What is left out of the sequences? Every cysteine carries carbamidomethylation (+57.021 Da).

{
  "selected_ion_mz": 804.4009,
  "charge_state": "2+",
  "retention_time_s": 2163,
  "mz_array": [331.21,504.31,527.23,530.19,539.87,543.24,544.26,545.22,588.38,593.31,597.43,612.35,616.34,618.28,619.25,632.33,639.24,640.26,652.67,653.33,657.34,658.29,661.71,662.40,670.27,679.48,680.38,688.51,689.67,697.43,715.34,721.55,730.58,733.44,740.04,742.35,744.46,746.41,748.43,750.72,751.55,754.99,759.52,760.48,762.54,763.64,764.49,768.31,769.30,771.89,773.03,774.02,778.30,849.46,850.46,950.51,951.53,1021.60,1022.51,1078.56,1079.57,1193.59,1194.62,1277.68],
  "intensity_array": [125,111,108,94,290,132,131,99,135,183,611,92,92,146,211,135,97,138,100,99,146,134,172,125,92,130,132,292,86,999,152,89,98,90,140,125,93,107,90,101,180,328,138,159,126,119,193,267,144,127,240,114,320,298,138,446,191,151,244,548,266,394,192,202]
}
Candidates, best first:
1. VDAEN(deam)GATAGKFDLAK: 99%
Chemical formula: C69H110N18O26 | Theoretical neutral mass: 1606.7839 Da | Precursor mass error: +2.1 ppm | Share of listed intensity explained: 52% | Cleavages seen: 11 of 15
Assigned peaks: y14^2+ = 697.43, y12^2+ = 597.43, y11 = 1078.56, y9 = 950.51, y12 = 1193.59, y15^2+ = 754.99, y7 = 778.30, y8 = 849.46, y11^2+ = 539.87, y11 13C = 1079.57, b13 = 1277.68, y12 13C = 1194.62, y9 13C = 951.53, y5 = 593.31, y10 = 1021.60, b7-H2O = 640.26, y8 13C = 850.46, b7 = 658.29, b8-NH3 = 742.35, y3 = 331.21, b5 = 530.19, y6 = 721.55

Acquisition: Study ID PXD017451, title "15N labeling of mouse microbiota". Conditions of this sample: organism: Mus musculus gut microbiota; material: stool; treatment: 15N-labelled diet; mixture: labelled sample plus unlabelled day 0 reference. The peptides come from proteins digested with trypsin. Peptides were fragmented with CID and the spectra were recorded on LTQ Orbitrap Elite. The fragment scans are low resolution (about ±0.5 m/z).